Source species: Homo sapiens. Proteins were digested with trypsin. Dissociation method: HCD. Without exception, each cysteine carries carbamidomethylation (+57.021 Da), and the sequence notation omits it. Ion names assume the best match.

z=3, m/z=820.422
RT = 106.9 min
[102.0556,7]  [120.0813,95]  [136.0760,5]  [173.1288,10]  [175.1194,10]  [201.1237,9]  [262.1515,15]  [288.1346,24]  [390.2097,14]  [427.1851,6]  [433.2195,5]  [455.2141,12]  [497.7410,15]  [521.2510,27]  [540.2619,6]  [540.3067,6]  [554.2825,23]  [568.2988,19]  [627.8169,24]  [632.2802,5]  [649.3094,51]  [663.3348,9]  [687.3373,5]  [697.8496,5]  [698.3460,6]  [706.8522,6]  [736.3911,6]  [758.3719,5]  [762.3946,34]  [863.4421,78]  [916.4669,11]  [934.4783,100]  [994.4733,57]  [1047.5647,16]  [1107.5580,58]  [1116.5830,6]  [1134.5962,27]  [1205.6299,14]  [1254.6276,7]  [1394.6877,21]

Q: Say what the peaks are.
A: 175.12 = y1 +R | 262.15 = y2 +S | 390.21 = y3 +Q | 521.25 = y4 +M | 649.31 = y5 +Q | 762.39 = y6 +I | 863.44 = y7 +T | 934.48 = y8 +A | 1047.56 = y9 +I | 1134.60 = y10 +S | 1205.63 = y11 +A | 455.21 = b4 | 568.30 = b5 +L | 736.39 = b7 +PA | 994.47 = b9 +EE | 1107.56 = b10 +L | 1254.63 = b11 +F | 632.28 = y5-NH3 | 916.47 = y8-H2O | 1116.58 = y10-H2O | 1394.69 = b13-H2O | 540.31 = a5 | 173.13 = int. SI-CO | 201.12 = int. SI | 427.19 = int. PAEE | 687.34 = int. PAEELF | 102.06 = Imm-E | 120.08 = Imm-F

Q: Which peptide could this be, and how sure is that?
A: LPEDLPAEELFASIATIQMQSR, probability 0.98

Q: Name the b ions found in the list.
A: b4, b5, b7, b9, b10 and b11.